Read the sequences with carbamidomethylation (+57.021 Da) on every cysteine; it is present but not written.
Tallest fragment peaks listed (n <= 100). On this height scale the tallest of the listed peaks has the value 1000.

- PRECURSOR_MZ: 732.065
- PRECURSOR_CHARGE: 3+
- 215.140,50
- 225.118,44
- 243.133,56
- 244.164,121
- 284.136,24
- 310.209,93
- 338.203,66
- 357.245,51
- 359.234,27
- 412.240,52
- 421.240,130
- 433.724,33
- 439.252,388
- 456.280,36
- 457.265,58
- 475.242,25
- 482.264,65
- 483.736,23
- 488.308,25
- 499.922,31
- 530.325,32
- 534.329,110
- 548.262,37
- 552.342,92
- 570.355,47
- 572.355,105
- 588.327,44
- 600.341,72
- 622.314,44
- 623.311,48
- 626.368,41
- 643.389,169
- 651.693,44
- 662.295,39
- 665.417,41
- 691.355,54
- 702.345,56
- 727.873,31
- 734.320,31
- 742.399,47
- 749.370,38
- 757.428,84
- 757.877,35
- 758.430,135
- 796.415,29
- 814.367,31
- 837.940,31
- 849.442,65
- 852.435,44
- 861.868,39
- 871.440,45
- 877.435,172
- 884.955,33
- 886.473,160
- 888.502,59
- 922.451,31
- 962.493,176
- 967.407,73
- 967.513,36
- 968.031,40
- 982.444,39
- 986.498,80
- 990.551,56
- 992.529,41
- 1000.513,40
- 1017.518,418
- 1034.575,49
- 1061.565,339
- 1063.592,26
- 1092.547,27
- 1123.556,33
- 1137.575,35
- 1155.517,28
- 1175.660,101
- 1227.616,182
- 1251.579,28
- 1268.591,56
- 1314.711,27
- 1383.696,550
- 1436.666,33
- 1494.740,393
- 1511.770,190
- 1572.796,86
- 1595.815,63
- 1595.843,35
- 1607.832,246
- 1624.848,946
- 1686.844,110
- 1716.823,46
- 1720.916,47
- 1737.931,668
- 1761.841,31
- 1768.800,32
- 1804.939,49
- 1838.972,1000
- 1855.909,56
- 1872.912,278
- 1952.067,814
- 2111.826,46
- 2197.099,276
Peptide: EILTLLQGVHQGTGFQDIPK
Confidence in the match: near certain
PTMs: none
Formula: C99H160N26O30
Theoretical neutral mass: 2193.1794 Da
Explained intensity: 55%
Protein match: Translin (Tsn, Q62348)
Position in protein: 37-56
Residues whose order the peaks leave open: E1-I2, G8-V9, H10-Q11, G12-F15, Q16-D17, P19-K20
Matched peaks: 244.16 -> y2+, 357.25 -> y3+, 600.34 -> y5+, 962.49 -> y9+, 1227.62 -> y11+, 1383.70 -> y13+, 1511.77 -> y14+, 1624.85 -> y15+, 1737.93 -> y16+, 1838.97 -> y17+, 1952.07 -> y18+, 243.13 -> b2+, 457.27 -> b4+, 570.36 -> b5+, 1494.74 -> y14-NH3+, 1607.83 -> y15-NH3+, 1720.92 -> y16-NH3+, 968.03 -> y18-NH3++, 338.20 -> b3-H2O+, 439.25 -> b4-H2O+, 552.34 -> b5-H2O+, 665.42 -> b6-H2O+, 967.51 -> b18-NH3++, 215.14 -> a2+, 456.28 -> int. TLLQ

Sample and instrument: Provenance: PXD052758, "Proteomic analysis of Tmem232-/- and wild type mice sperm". The sample material stems from Mus musculus. Peptides were generated by digestion with trypsin. These spectra were measured on timsTOF Pro. Charge deconvolution was applied to those fragments whose charge was readable.